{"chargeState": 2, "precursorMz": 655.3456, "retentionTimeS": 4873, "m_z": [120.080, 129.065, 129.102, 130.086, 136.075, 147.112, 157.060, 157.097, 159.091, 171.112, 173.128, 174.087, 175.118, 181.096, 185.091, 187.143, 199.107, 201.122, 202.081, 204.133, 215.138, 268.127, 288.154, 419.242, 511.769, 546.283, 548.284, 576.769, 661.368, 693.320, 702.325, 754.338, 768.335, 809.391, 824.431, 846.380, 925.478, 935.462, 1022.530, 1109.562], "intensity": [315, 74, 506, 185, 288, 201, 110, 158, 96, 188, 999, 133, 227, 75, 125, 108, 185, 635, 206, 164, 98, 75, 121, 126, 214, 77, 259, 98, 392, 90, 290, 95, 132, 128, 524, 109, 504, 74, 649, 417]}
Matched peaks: 175.118 -> y1 +R, 419.242 -> y3 +LM, 548.284 -> y4 +E, 661.368 -> y5 +I, 824.431 -> y6 +Y, 925.478 -> y7 +T, 1022.530 -> y8 +P, 511.769 -> y8++, 1109.562 -> y9 +S, 201.122 -> b2 +SL, 288.154 -> b3 +S, 546.283 -> y9-H2O++, 173.128 -> a2, 157.097 -> int. SP-CO, 171.112 -> int. PT-CO, 181.096 -> int. PT-H2O, 185.091 -> int. SP, 199.107 -> int. PT, 136.075 -> Y immonium
Likeliest peptide: SLSPTYIELMR
Match confidence: confident
PTMs: none | Calculated mass: 1308.6748 Da | Mass error: +1.4 ppm | Matched intensity: 65% | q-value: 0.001 | Species: Mus musculus

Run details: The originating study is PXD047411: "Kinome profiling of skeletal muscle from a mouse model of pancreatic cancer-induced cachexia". Taxonomy: Mus musculus. Conditions of this sample: strain: C57BL/6J; material: quadriceps muscle; extract: multiplexed kinase inhibitor bead enrichment. The peptides come from proteins digested with trypsin. The instrument in this experiment was Q Exactive HF; ions were fragmented by HCD.